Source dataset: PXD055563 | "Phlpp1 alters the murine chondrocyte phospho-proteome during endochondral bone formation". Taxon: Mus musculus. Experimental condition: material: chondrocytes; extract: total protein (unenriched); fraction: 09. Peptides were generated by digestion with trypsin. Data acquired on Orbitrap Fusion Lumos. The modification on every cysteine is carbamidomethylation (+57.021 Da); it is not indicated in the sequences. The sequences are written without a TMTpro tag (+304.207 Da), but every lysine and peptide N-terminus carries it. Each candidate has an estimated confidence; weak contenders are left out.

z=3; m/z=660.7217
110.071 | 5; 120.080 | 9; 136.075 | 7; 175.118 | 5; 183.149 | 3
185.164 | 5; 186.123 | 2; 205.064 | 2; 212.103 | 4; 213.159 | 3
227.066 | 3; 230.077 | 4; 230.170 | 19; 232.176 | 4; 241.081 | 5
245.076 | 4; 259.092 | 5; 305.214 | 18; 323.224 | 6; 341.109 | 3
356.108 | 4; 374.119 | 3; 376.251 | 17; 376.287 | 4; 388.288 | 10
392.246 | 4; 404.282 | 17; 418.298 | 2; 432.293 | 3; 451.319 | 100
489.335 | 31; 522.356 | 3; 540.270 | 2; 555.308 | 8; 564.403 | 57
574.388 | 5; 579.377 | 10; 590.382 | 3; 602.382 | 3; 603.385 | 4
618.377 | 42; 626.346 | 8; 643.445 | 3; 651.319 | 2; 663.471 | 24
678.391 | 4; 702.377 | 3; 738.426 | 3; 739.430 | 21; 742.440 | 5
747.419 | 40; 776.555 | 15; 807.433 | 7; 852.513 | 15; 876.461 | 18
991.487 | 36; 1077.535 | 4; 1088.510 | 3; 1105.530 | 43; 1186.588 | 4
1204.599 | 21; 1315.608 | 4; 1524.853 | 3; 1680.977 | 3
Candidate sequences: {"ALEEEDNVLVLK": 0.99}
Modifications: only the fixed ones; Intensity explained: 69%; Bond coverage: 11 of 11; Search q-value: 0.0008; Organism: Mus musculus; Order not fixed by the main ion series: none
Annotated peaks:
ion	m/z
int. VL-CO	185.164
int. VL	213.159
int. ED-H2O	227.066
int. DN	230.077
int. EE-H2O	241.081
int. ED	245.076
int. EE	259.092
cleaved tag	305.214
int. EED-H2O	356.108
int. EED	374.119
b1	376.251
y1	451.319
b2	489.335
y2	564.403
a3	590.382
b3	618.377
y3	663.471
b4	747.419
y4	776.555
b5	876.461
b6	991.487
a7	1077.535
b7-NH3	1088.510
b7	1105.530
b8-H2O	1186.588
b8	1204.599